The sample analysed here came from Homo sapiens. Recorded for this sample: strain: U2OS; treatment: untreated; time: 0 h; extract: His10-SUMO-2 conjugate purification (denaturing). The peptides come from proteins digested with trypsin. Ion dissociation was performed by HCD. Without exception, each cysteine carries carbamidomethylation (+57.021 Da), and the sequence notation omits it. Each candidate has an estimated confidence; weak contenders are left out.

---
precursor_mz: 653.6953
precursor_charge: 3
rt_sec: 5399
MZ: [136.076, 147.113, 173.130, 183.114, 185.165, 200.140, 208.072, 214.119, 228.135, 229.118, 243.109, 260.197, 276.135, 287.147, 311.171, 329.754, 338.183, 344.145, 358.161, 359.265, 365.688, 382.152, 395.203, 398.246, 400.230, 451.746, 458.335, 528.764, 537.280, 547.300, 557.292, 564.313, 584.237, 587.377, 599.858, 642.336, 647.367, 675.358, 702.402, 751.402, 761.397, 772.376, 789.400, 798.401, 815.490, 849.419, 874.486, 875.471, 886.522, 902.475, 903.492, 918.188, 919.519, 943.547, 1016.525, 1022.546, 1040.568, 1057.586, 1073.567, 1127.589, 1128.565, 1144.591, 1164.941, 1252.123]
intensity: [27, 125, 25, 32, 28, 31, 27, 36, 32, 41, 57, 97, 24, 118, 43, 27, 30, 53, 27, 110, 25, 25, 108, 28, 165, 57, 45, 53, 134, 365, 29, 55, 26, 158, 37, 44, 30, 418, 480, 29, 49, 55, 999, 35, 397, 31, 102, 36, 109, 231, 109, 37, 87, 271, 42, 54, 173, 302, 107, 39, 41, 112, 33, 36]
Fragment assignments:
ion	m/z
y1	147.113
y2	260.197
y3	359.265
y4	458.335
y5	587.377
y6	702.402
y7	815.490
y8	886.522
y9	943.547
y10	1057.586
b2	287.147
b3	400.230
b4	547.300
b5	675.358
b5++	338.183
b6	789.400
b6++	395.203
b7	902.475
b7++	451.746
b8	1016.525
b9++	537.280
b10	1144.591
y10-NH3	1040.568
b6-NH3	772.376
b9-NH3++	528.764
a5	647.367
a7	874.486
internal NL-CO	200.140
internal NL	228.135
internal LD	229.118
internal QN	243.109
internal FQ	276.135
internal DEV	344.145
internal LDE	358.161
Top hit: [Carbamyl]-SRIFQNLNGALDEVVLK
Reliability: 99%
Formula: C86H143N25O27
Mass error: +2.8 ppm
Protein: Multifunctional procollagen lysine hydroxylase and glycosyltransferase LH3 (PLOD3, O60568)
Location: 216-232
Protein's organism: Homo sapiens
Observed mass: 1958.064 Da
Residues whose order the peaks leave open: S1-R2